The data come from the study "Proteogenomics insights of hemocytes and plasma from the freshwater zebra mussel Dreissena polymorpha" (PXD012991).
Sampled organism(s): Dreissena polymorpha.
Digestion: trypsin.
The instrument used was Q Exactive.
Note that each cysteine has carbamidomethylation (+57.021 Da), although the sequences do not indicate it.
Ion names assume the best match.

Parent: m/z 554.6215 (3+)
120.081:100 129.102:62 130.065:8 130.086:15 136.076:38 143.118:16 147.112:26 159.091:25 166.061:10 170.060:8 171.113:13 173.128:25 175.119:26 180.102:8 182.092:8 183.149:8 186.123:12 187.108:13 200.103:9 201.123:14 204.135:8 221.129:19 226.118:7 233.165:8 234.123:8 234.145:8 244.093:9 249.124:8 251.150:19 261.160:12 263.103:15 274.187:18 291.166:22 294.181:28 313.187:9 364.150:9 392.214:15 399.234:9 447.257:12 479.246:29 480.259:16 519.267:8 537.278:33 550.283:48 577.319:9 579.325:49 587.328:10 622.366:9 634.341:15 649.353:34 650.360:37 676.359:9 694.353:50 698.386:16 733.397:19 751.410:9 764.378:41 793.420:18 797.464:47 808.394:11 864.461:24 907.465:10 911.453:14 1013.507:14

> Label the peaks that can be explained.
120.081 [imm(F)]; 129.102 [y1-H2O]; 130.086 [y1-NH3]; 143.118 [int GL-CO]; 147.112 [y1]; 171.113 [int GL]; 221.129 [int TF-CO]; 234.145 [y2]; 249.124 [int TF]; 251.150 [b2]; 263.103 [int FD]; 291.166 [y3]; 364.150 [int TFD]; 392.214 [y4]; 479.246 [y5]; 480.259 [b5]; 519.267 [b6-H2O]; 537.278 [b6]; 550.283 [y6]; 622.366 [a7]; 649.353 [y7]; 650.360 [b7]; 733.397 [b8-H2O]; 751.410 [b8]; 764.378 [y8]; 911.453 [y9]; 1013.507 [b10]

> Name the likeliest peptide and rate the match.
IHGTAGLTFDVASTGSK, probability 0.99

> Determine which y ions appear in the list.
y1, y2, y3, y4, y5, y6, y7, y8 and y9.